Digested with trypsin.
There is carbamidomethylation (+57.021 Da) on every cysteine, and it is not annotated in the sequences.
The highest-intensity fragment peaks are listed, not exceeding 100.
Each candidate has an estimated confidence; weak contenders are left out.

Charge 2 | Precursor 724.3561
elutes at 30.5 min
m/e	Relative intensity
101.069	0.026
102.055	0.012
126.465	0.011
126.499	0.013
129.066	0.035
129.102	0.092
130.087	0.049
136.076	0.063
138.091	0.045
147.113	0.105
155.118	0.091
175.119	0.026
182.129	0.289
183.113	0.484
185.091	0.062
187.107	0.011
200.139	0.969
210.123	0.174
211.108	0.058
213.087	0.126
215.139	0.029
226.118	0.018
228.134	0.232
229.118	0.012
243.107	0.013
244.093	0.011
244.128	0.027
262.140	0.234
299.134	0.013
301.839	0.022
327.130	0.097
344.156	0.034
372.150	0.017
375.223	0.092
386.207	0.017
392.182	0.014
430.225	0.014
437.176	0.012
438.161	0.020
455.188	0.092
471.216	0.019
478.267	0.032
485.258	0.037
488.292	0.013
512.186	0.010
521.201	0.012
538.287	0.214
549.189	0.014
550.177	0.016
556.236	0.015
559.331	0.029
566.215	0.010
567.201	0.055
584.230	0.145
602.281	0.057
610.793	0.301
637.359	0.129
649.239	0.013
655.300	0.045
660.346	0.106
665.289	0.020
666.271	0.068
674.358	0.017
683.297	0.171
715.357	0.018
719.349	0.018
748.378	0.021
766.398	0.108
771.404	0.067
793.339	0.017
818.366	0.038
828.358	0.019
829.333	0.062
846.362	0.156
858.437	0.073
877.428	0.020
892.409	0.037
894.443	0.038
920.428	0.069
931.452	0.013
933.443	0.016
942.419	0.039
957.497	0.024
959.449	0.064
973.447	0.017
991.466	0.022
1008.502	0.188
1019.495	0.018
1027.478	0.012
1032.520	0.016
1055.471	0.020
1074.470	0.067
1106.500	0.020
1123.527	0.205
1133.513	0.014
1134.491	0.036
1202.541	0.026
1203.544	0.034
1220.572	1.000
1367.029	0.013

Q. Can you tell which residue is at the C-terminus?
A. Lysine, K.

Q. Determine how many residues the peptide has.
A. 12 residues long.

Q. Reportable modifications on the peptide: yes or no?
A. None to report.

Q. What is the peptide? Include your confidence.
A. QVPDNQEVYIDK
Estimated probability: 99%

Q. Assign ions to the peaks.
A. 147.113 -> y1 | 262.140 -> y2 | 375.223 -> y3 | 538.287 -> y4 | 637.359 -> y5 | 766.398 -> y6 | 1008.502 -> y8 | 1123.527 -> y9 | 1220.572 -> y10 | 610.793 -> y10^2+ | 228.134 -> b2 | 129.102 -> y1-18 | 130.087 -> y1-17 | 244.128 -> y2-18 | 877.428 -> y7-17 | 991.466 -> y8-17 | 1106.500 -> y9-17 | 1203.544 -> y10-17 | 602.281 -> y10-17^2+ | 210.123 -> b2-18 | 211.108 -> b2-17 | 665.289 -> b6-17 | 892.409 -> b8-18 | 1055.471 -> b9-18 | 101.069 -> a1 | 200.139 -> a2 | 715.357 -> parent-18^2+ | 185.091 -> int(PD-28) | 213.087 -> int(PD) | 229.118 -> int(EV) | 243.107 -> int(NQ) | 327.130 -> int(PDN) | 372.150 -> int(NQE) | 392.182 -> int(EVY) | 455.188 -> int(PDNQ) | 471.216 -> int(NQEV) | 584.230 -> int(PDNQE) | 683.297 -> int(PDNQEV) | 102.055 -> imm E | 136.076 -> imm Y

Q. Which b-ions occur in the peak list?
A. b2.